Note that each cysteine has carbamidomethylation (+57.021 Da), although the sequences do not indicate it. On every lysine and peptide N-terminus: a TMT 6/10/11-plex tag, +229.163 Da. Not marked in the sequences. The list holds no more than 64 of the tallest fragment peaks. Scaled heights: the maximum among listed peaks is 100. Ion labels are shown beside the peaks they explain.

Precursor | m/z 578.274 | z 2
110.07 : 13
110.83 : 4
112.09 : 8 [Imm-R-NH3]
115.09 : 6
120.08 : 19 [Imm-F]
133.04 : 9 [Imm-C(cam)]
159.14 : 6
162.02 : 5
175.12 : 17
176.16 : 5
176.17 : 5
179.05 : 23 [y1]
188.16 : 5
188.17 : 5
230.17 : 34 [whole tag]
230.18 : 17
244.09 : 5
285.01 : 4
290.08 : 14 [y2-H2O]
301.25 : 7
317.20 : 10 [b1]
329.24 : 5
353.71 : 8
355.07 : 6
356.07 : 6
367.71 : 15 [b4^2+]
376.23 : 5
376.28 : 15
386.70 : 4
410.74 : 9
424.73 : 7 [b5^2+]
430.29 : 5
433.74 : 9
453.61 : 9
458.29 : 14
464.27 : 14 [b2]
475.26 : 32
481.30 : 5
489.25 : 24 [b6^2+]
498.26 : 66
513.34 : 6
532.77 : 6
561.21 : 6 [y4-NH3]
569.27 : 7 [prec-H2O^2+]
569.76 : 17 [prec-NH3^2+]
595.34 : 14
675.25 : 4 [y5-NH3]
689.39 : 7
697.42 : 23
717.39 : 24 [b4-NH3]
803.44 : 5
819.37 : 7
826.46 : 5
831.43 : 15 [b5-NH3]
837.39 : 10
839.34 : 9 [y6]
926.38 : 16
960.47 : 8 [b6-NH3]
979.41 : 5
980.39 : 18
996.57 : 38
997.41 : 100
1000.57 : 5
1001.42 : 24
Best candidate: SFNRNEC [confident, 98%]
Mods: only the fixed ones; Chemical formula: C44[13C]4H75N14[15N]O16S; Monoisotopic mass: 1154.5341 Da; Cleavages seen: 5 of 6; Measured neutral mass: 1154.533 Da

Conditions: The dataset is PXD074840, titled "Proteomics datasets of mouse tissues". This one is from Mus musculus. Sample conditions: strain: C57BL/6N; sex: male and female mixed in TMT set. The proteins were cleaved with trypsin. Fragment spectra were generated by HCD and measured on Orbitrap Exploris 240.